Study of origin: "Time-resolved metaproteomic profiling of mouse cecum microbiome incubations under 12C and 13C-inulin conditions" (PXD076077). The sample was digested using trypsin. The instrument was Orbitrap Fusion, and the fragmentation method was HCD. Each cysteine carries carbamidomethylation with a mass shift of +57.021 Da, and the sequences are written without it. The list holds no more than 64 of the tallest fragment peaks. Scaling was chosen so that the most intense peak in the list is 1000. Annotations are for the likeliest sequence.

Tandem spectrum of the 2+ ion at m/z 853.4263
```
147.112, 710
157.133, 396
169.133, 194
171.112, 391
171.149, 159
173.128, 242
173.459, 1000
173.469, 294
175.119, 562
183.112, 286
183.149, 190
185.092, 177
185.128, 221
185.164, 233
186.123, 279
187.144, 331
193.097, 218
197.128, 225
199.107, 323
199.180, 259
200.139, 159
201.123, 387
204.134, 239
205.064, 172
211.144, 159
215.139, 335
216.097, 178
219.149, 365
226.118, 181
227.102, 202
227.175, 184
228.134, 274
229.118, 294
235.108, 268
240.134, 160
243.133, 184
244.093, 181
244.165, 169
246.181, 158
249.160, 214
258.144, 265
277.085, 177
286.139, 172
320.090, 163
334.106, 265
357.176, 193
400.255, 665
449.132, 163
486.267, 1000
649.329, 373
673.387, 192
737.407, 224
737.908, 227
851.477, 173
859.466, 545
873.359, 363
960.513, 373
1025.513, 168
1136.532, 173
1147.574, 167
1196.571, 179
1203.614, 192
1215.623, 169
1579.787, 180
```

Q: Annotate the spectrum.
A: 147.11 y1 | 157.13 a2 | 185.13 b2 | 258.14 y2-NH3 | 286.14 internal-IDG | 320.09 internal-DGM(ox) | 334.11 internal-GM(ox)E | 357.18 b4 | 449.13 internal-DGM(ox)E | 486.27 y4 | 649.33 y5 | 859.47 y7 | 960.51 y8

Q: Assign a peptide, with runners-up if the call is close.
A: AIDGM(ox)EITPIYPNQK, 0.99

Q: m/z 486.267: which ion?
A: Ion: y4. m/z: 486.267. Corresponds to the last 4 residues (PNQK), charge 1+.

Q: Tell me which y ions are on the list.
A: y1, y4, y5, y7 and y8.

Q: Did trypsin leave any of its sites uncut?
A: No missed sites.

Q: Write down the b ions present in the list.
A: b2 and b4.